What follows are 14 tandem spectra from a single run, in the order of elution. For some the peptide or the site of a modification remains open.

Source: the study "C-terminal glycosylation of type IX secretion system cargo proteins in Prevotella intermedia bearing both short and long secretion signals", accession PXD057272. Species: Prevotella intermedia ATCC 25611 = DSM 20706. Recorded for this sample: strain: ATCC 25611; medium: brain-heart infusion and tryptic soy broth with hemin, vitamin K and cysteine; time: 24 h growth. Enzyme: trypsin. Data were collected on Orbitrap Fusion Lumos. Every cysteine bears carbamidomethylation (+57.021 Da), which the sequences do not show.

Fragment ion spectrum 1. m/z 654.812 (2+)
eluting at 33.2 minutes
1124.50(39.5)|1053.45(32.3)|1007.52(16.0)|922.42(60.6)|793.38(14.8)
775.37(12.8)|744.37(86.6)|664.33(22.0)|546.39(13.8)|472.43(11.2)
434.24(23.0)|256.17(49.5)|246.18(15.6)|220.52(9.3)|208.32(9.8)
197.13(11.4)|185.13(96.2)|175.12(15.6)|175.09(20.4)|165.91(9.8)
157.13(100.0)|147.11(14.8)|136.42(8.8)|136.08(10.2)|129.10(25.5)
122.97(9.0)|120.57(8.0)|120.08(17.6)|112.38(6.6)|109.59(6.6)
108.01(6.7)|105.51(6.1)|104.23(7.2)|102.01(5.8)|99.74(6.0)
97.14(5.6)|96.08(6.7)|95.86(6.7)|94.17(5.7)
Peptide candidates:
  ALAMEETEGMVK (0.99)
Monoisotopic mass: 1307.6101 Da
Measured neutral mass: 1307.609 Da
Ion assignments: 157.13 -> a2; 185.13 -> b2; 922.42 -> y8; 256.17 -> b3; 1124.50 -> y10; 1053.45 -> y9; 129.10 -> y1-H2O; 434.24 -> y4; 664.33 -> y6; 246.18 -> y2; 793.38 -> y7; 147.11 -> y1; 775.37 -> y7-H2O

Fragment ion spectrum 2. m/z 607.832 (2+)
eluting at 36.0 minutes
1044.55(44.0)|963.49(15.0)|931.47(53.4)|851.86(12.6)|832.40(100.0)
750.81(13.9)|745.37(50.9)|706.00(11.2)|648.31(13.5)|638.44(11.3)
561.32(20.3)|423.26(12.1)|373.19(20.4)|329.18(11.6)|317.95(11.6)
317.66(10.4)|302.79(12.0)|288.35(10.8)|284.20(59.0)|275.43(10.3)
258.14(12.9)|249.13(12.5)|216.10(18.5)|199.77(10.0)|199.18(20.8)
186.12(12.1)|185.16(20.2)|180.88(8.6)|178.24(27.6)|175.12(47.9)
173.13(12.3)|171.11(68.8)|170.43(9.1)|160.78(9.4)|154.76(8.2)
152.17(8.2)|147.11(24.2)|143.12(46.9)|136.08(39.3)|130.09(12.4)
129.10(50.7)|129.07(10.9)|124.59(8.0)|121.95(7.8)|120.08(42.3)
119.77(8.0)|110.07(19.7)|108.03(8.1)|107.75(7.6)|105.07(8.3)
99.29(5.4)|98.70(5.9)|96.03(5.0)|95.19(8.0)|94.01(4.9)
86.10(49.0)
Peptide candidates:
  AVLVSPMQVDR (0.99)
Monoisotopic mass: 1213.6489 Da
Measured neutral mass: 1213.649 Da
Ion assignments: 832.40 -> y7; 171.11 -> b2; 284.20 -> b3; 931.47 -> y8; 745.37 -> y6; 86.10 -> L/I immonium; 175.12 -> y1; 143.12 -> a2; 1044.55 -> y9; 373.19 -> y6++; 648.31 -> y5

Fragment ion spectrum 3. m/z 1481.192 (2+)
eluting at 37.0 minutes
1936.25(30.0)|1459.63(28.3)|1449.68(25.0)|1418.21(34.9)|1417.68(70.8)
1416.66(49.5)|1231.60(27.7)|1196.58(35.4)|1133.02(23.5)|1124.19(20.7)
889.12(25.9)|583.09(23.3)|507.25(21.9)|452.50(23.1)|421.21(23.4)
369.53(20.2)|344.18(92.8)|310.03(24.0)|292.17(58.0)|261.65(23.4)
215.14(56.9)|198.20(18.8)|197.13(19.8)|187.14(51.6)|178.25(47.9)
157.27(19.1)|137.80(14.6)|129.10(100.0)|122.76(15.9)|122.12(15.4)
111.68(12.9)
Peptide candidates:
  TIEYKPETSFNYEAGAHLNLM[Oxidation]GGQM[Oxidation]K (0.60)
Measured neutral mass: 2960.369 Da
Ion assignments: 129.10 -> y1-H2O; 344.18 -> b3; 215.14 -> b2; 187.14 -> a2; 1196.58 -> b10; 1231.60 -> y11; 421.21 -> int. EYK; 507.25 -> b4; 197.13 -> b2-H2O

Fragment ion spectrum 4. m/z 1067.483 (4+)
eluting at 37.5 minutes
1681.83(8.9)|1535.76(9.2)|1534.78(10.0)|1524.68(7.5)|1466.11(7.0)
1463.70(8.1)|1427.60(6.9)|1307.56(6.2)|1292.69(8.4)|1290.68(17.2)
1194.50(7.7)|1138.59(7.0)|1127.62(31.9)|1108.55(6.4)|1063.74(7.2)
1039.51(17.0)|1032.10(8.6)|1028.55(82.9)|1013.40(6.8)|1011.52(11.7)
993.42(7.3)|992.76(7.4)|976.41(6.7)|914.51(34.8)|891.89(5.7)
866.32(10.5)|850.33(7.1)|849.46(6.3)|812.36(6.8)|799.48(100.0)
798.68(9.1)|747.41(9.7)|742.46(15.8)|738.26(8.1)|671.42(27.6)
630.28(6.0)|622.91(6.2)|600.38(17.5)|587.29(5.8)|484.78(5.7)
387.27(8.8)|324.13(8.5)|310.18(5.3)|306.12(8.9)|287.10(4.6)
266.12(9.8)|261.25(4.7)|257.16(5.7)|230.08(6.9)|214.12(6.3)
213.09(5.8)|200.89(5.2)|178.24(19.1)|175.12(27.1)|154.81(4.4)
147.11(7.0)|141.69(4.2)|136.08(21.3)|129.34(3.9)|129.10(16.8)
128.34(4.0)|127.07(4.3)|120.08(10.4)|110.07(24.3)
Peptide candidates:
  GEHMNHQFYDNEQDKIHQHFFMYYVNDGAANVLVR (0.90)
Monoisotopic mass: 4265.9225 Da
Protein's organism: Prevotella intermedia
Measured neutral mass: 4265.903 Da
Ion assignments: 799.48 -> y8; 1028.55 -> y10; 914.51 -> y9; 1127.62 -> y11; 671.42 -> y6; 175.12 -> y1; 110.07 -> H immonium; 136.08 -> Y immonium; 600.38 -> y5; 1290.68 -> y12; 742.46 -> y7; 1011.52 -> y10-NH3; 120.08 -> F immonium; 266.12 -> int. HQ; 306.12 -> b3-H2O; 387.27 -> y3; 324.13 -> b3; 230.08 -> int. DN; 214.12 -> int. VN; 257.16 -> y2-NH3; 287.10 -> int. NDG

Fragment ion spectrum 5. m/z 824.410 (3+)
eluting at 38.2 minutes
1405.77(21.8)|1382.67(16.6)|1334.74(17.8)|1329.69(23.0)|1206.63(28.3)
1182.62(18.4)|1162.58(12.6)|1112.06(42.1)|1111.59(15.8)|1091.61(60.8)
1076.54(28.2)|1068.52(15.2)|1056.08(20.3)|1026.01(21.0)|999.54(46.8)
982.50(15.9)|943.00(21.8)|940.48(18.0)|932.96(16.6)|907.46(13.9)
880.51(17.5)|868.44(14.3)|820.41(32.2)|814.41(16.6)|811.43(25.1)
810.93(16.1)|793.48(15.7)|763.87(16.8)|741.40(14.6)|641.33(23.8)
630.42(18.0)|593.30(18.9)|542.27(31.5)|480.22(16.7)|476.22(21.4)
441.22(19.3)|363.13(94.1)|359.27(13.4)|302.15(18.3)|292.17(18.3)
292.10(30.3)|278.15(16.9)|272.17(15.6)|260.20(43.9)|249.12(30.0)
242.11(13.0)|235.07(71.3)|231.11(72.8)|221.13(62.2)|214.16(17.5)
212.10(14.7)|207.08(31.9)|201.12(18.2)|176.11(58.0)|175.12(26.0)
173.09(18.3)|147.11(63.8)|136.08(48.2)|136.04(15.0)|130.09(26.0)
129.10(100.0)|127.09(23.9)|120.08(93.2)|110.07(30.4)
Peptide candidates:
  FTATSVEDYKFNKEGIVTYMK (0.99)
Monoisotopic mass: 2470.2090 Da
Measured neutral mass: 2470.208 Da
Ion assignments: 129.10 -> y1-H2O; 120.08 -> F immonium; 231.11 -> b2-H2O; 147.11 -> y1; 221.13 -> a2; 136.08 -> Y immonium; 1112.06 -> y19++; 542.27 -> y4; 249.12 -> b2; 1076.54 -> y18++; 130.09 -> y1-NH3; 811.43 -> y7; 641.33 -> y5; 1329.69 -> y11; 1026.01 -> y17++; 441.22 -> y3; 1182.62 -> y10; 173.09 -> int. TA; 292.17 -> a3; 302.15 -> b3-H2O; 201.12 -> int. VT; 940.48 -> y8; 278.15 -> y2; 932.96 -> y15++; 810.93 -> y13++; 982.50 -> y16++; 868.44 -> y14++; 1162.58 -> y20++

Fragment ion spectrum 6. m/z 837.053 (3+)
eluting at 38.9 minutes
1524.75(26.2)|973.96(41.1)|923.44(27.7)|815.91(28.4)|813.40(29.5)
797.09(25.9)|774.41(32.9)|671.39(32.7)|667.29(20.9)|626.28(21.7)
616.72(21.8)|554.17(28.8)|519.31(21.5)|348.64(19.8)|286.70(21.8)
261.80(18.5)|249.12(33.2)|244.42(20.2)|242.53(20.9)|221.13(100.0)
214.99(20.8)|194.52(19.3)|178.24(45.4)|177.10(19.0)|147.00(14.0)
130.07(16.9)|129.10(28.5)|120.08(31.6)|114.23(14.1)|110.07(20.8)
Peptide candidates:
  TFGQETGYTWDNRPMFTQTTK (0.90)
Monoisotopic mass: 2508.1380 Da
Measured neutral mass: 2508.137 Da
Ion assignments: 221.13 -> a2; 973.96 -> y16++; 249.12 -> b2; 120.08 -> F immonium; 813.40 -> y13++; 129.10 -> y1-H2O; 923.44 -> y15++; 1524.75 -> y12

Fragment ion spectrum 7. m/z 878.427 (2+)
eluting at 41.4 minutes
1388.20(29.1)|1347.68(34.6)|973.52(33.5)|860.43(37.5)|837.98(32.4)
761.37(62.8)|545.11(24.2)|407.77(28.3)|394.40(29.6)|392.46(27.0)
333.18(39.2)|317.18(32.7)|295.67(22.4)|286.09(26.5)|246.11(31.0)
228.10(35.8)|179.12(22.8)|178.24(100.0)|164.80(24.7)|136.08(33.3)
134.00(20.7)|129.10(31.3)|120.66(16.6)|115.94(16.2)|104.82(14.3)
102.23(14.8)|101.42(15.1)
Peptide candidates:
  STGVYM[Oxidation]QLVEEGIGEK (0.90)
Monoisotopic mass: 1754.8397 Da
Measured neutral mass: 1754.839 Da
Ion assignments: 761.37 -> y7; 333.18 -> y3; 860.43 -> y8; 228.10 -> b3-H2O; 1347.68 -> y12-CH4SO; 973.52 -> y9; 136.08 -> Y immonium; 129.10 -> y1-H2O; 246.11 -> b3

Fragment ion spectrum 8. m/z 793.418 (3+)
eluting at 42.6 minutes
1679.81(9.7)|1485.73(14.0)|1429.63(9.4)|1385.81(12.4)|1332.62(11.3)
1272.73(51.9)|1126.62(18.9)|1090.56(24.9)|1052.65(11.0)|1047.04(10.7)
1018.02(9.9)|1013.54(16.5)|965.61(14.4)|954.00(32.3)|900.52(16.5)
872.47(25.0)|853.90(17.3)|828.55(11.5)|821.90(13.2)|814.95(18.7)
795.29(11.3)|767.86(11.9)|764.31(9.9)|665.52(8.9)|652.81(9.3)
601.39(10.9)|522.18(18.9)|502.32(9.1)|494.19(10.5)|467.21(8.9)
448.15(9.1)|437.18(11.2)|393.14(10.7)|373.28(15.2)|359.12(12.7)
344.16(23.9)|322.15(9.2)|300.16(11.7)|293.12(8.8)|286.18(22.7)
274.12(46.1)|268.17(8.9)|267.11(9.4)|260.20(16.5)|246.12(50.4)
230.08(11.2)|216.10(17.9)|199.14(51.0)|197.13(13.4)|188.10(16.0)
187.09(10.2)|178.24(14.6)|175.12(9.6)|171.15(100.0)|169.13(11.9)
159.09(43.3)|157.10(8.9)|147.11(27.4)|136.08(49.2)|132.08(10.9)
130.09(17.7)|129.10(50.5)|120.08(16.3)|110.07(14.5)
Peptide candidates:
  VVSWYDNEIGYSHKVVELIK (0.99)
Monoisotopic mass: 2377.2318 Da
Measured neutral mass: 2377.232 Da
Ion assignments: 171.15 -> a2; 1272.73 -> y11; 199.14 -> b2; 129.10 -> y1-H2O; 246.12 -> int. SW-CO; 136.08 -> Y immonium; 274.12 -> int. SW; 159.09 -> W immonium; 954.00 -> y16++; 147.11 -> y1; 872.47 -> y15++; 1090.56 -> y18++; 286.18 -> b3; 522.18 -> int. YDNE; 814.95 -> y14++; 130.09 -> y1-NH3; 260.20 -> y2; 373.28 -> y3; 110.07 -> H immonium; 965.61 -> y8; 359.12 -> int. DNE; 1385.81 -> y12; 300.16 -> int. EIG; 828.55 -> y7; 230.08 -> int. DN; 437.18 -> int. SWY; 1052.65 -> y9; 601.39 -> y5; 393.14 -> int. YDN; 1047.04 -> y17++; 502.32 -> y4; 268.17 -> b3-H2O

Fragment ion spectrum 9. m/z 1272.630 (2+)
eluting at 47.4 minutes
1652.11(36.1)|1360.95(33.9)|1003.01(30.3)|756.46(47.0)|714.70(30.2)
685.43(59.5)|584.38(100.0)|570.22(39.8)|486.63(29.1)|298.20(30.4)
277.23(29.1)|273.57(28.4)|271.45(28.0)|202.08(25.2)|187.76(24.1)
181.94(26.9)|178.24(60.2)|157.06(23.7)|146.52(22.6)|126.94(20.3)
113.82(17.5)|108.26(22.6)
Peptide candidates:
  SNAGEGAVAESDGIMAGSALATPINLK (0.60)
Measured neutral mass: 2543.245 Da
Ion assignments: 584.38 -> y5; 685.43 -> y6; 756.46 -> y7; 570.22 -> b7-NH3; 202.08 -> b2

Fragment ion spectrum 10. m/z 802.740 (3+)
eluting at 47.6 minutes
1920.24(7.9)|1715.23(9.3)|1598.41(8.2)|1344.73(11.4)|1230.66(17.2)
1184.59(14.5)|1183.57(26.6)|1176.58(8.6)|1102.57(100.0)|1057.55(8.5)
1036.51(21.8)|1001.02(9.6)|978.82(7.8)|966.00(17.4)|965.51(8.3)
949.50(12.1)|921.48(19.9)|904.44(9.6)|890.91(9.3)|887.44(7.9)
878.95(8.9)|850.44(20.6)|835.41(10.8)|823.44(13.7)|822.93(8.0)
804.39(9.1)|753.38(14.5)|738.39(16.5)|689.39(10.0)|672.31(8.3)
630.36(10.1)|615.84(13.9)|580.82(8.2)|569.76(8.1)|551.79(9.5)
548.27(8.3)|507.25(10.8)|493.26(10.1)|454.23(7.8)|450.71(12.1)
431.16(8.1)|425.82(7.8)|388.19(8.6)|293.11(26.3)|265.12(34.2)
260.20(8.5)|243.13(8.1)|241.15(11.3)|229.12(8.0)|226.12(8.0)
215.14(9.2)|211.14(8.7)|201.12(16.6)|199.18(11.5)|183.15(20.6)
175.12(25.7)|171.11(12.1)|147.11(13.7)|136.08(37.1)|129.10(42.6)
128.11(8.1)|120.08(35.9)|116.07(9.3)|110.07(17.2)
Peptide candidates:
  EYLAGVEWDIKPGITVSMGGQR (0.90)
Monoisotopic mass: 2405.2049 Da
Measured neutral mass: 2405.198 Da
Ion assignments: 1102.57 -> y11; 136.08 -> Y immonium; 265.12 -> a2; 293.11 -> b2; 175.12 -> y1; 921.48 -> b17-NH3++; 1230.66 -> y12; 615.84 -> y12++; 835.41 -> y8; 1001.02 -> y19++; 551.79 -> y11++; 388.19 -> b3-H2O; 1057.55 -> y20++; 548.27 -> y5; 431.16 -> int. EWD; 822.93 -> y15++; 887.44 -> y16++
Likely co-fragmented peptide: DLLHHHM[Oxidation]LPLFDAGYINIDR [z=3] - 229.12 -> b2; 630.36 -> y5; 753.38 -> b6; 850.44 -> y7; 1036.51 -> y9; 1183.57 -> y10

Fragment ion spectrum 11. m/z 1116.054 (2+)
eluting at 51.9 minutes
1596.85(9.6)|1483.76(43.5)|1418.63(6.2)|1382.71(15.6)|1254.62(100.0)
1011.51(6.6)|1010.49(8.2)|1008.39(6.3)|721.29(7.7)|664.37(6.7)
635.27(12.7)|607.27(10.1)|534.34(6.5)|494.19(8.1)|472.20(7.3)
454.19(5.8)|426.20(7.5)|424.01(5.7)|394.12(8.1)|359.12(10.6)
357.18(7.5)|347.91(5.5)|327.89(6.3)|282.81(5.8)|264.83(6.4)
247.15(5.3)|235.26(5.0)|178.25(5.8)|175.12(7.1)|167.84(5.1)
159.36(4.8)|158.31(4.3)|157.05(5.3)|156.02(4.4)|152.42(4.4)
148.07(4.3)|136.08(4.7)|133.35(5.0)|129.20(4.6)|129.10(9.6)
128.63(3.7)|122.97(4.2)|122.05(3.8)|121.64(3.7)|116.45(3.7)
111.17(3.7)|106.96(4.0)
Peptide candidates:
  IGADDYITKPFSMEELVFR (0.99)
Monoisotopic mass: 2230.0980 Da
Measured neutral mass: 2230.093 Da
Ion assignments: 1254.62 -> y10; 1483.76 -> y12; 1382.71 -> y11; 635.27 -> b6; 359.12 -> int. GADD; 607.27 -> a6; 1596.85 -> y13; 1010.49 -> y8; 394.12 -> int. DDY; 721.29 -> int. PFSMEE; 357.18 -> b4; 472.20 -> b5; 175.12 -> y1; 534.34 -> y4; 454.19 -> b5-H2O; 247.15 -> int. VF; 136.08 -> Y immonium

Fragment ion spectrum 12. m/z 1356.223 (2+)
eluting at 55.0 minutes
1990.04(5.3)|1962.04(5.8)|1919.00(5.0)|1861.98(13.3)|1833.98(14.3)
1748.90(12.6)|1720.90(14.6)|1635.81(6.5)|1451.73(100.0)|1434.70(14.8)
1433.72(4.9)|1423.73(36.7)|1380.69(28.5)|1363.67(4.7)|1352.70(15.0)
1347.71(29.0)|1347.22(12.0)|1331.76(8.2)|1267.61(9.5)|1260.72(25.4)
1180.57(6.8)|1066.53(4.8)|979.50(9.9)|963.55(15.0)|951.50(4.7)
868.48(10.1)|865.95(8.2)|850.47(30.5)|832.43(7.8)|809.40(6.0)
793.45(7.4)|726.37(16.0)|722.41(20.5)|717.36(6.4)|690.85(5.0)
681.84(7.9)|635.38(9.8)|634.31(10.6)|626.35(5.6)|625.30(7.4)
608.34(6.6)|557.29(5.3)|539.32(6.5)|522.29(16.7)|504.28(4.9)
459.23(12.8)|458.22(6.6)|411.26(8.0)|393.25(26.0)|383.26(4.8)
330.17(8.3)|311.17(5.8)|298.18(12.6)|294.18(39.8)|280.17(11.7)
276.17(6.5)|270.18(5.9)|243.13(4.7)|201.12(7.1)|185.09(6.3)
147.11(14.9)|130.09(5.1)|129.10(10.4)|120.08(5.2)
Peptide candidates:
  QSSRPYLFSNSLAPSIIGASLEVFK (0.99)
Monoisotopic mass: 2710.4330 Da
Protein's organism: Prevotella intermedia
Measured neutral mass: 2710.431 Da
Ion assignments: 1451.73 -> b13; 294.18 -> y2; 1423.73 -> a13; 850.47 -> y8; 1347.71 -> p-NH3++; 1380.69 -> b12; 393.25 -> y3; 1260.72 -> y12; 722.41 -> y6; 522.29 -> y4; 726.37 -> b13++; 963.55 -> y9; 1352.70 -> a12; 147.11 -> y1; 1434.70 -> b13-NH3; 1720.90 -> a16; 1833.98 -> a17; 1861.98 -> b17; 459.23 -> b4; 1748.90 -> b16; 298.18 -> int. PSI; 1347.22 -> p-H2O++; 280.17 -> int. PSI-H2O; 129.10 -> y1-H2O; 979.50 -> b8; 635.38 -> y5; 1267.61 -> b11; 330.17 -> int. SLE; 865.95 -> b16-H2O++; 1331.76 -> y13; 411.26 -> int. PSII; 681.84 -> b12-H2O++; 832.43 -> b7; 793.45 -> y7; 201.12 -> int. SL; 1180.57 -> b10; 276.17 -> y2-H2O; 1635.81 -> b15; 539.32 -> int. PSIIGA; 717.36 -> b13-H2O++; 185.09 -> int. PS; 809.40 -> b15-H2O++; 1962.04 -> a19; 1990.04 -> b19; 120.08 -> F immonium; 130.09 -> y1-NH3; 1919.00 -> b18; 690.85 -> b12++; 504.28 -> y4-H2O; 1433.72 -> b13-H2O; 1066.53 -> b9; 951.50 -> a8; 243.13 -> int. LE; 1363.67 -> b12-NH3

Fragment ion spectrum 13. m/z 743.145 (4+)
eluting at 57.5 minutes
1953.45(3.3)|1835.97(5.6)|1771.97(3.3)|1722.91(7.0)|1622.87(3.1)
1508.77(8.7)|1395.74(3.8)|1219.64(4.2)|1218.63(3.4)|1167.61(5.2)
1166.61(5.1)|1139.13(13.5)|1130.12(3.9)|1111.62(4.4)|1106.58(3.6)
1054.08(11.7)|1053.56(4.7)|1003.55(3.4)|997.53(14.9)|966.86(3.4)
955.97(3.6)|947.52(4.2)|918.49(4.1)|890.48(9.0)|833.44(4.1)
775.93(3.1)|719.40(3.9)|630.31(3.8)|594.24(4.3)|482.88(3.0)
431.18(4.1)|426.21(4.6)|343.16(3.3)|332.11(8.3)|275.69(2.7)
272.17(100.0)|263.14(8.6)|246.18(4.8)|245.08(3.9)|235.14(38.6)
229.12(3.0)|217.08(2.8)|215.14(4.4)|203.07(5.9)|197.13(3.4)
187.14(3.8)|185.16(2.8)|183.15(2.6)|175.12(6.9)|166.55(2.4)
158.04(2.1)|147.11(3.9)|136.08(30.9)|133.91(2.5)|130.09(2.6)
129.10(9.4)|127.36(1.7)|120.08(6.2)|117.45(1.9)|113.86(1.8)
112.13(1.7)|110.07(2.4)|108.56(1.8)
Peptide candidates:
  YVSDEVGLLTLNDILQELEKPGRDPR (0.90)
Monoisotopic mass: 2968.5506 Da
Protein's organism: Prevotella intermedia
Measured neutral mass: 2968.551 Da
Ion assignments: 272.17 -> y2; 235.14 -> a2; 136.08 -> Y immonium; 997.53 -> y17++; 1139.13 -> y20++; 1054.08 -> y18++; 890.48 -> y15++; 263.14 -> b2; 332.11 -> int. SDE; 175.12 -> y1; 203.07 -> int. SD; 426.21 -> int. PGRD; 215.14 -> int. LT; 594.24 -> b5; 833.44 -> y14++; 431.18 -> int. VSDE; 245.08 -> int. DE; 1130.12 -> y20-H2O++; 719.40 -> y12++; 187.14 -> int. LT-CO; 197.13 -> int. LT-H2O; 343.16 -> int. LND; 775.93 -> y13++; 229.12 -> int. EV; 217.08 -> int. DE-CO

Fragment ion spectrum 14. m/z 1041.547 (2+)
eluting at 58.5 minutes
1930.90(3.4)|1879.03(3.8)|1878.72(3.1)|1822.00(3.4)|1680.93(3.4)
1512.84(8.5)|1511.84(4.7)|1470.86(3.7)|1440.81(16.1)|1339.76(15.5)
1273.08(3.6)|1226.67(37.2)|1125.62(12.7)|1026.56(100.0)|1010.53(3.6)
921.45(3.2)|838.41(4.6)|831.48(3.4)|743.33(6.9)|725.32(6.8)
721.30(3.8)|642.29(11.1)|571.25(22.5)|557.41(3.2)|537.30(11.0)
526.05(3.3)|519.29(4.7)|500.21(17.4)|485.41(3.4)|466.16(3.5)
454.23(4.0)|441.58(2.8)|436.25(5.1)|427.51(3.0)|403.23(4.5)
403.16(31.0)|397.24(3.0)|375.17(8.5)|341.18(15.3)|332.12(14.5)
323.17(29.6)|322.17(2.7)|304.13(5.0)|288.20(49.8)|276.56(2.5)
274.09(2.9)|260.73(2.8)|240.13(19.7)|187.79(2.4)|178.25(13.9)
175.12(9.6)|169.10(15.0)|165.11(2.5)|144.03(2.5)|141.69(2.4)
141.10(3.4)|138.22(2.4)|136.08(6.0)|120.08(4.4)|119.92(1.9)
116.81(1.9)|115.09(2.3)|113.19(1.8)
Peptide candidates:
  [Gln->pyro-Glu]-QGYAPAATVTVPAEAVAVDLR (0.90)
Monoisotopic mass: 2081.0793 Da
Protein's organism: Prevotella intermedia
Measured neutral mass: 2081.079 Da
Ion assignments: 288.20 -> y2; 403.16 -> b4; 571.25 -> b6; 240.13 -> int. APA; 500.21 -> b5; 1440.81 -> y14; 1339.76 -> y13; 341.18 -> int. PAAT; 332.12 -> b3; 642.29 -> b7; 175.12 -> y1; 375.17 -> a4; 1512.84 -> y15 isotope; 743.33 -> b8; 725.32 -> b8-H2O; 136.08 -> Y immonium; 304.13 -> a3; 1511.84 -> y15; 403.23 -> y3; 397.24 -> int. VTVP